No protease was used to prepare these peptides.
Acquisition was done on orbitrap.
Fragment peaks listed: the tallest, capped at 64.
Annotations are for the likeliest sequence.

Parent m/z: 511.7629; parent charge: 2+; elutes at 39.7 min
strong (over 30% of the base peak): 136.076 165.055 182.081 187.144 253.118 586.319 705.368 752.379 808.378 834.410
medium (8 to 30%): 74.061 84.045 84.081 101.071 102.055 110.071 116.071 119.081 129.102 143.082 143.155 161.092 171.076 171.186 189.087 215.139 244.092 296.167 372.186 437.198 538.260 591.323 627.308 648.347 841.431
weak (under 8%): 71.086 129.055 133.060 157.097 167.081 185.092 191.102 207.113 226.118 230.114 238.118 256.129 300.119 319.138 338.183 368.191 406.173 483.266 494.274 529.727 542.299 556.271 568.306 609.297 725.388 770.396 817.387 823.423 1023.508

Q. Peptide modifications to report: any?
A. No reportable modification.

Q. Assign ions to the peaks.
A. 74.061 (a1), 84.045 (imm Q-NH3), 84.081 (imm K-NH3), 101.071 (imm Q), 136.076 (imm Y), 157.097 (int PS-CO), 167.081 (int PS-H2O), 182.081 (y1), 185.092 (int PS), 187.144 (a2), 215.139 (b2), 226.118 (int QP), 238.118 (int PSA-H2O), 244.092 (int DQ), 253.118 (y2), 256.129 (int PSA), 372.186 (int KDQ), 437.198 (y4), 568.306 (b5-H2O), 586.319 (b5), 752.379 (b7-H2O), 770.396 (b7), 808.378 (y7), 823.423 (b8-H2O), 841.431 (b8)

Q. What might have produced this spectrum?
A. TLKDQPSAY, probability 99%

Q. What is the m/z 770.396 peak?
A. m/z: 770.396 | Ion: b7 | Description: the first 7 residues (TLKDQPS), charge 1+

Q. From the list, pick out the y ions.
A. y1, y2, y4 and y7.